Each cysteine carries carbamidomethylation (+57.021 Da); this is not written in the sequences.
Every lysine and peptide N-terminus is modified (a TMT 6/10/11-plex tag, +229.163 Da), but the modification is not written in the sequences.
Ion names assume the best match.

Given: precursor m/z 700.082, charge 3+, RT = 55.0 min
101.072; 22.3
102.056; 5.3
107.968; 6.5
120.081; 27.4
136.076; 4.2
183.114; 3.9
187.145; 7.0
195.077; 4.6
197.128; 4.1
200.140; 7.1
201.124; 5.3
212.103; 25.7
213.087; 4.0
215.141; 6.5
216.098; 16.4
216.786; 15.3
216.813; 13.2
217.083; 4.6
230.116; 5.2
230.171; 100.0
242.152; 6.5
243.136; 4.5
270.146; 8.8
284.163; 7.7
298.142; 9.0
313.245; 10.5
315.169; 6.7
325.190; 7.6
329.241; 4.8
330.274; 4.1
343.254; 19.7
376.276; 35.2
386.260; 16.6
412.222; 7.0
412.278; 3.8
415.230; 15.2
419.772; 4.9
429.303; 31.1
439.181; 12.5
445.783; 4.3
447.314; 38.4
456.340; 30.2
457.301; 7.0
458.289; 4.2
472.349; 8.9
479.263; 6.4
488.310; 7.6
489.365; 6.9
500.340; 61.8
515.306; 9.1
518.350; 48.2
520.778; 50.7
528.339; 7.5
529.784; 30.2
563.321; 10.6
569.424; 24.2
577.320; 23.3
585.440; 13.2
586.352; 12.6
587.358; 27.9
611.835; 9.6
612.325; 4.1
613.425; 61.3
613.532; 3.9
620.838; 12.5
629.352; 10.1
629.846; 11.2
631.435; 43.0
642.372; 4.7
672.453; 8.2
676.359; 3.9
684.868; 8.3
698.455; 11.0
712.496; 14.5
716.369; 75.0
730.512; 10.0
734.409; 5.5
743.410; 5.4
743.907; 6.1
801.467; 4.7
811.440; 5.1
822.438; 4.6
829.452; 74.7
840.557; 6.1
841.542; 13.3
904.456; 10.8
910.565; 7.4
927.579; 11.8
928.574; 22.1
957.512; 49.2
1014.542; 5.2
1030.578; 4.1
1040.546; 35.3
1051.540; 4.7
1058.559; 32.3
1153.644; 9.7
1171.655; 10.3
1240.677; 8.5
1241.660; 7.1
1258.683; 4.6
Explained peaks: no ion series assigned
Proposed peptide: none found

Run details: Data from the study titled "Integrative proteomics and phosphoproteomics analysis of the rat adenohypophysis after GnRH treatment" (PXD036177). This one is from Rattus norvegicus. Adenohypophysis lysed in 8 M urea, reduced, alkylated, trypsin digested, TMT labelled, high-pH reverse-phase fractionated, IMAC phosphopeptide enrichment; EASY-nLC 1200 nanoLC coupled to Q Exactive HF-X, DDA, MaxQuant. Sample details: material: adenohypophysis; multiplexed conditions: negative control and GnRH (gonadorelin) treated. Cleaved with trypsin. Ion dissociation was performed by HCD.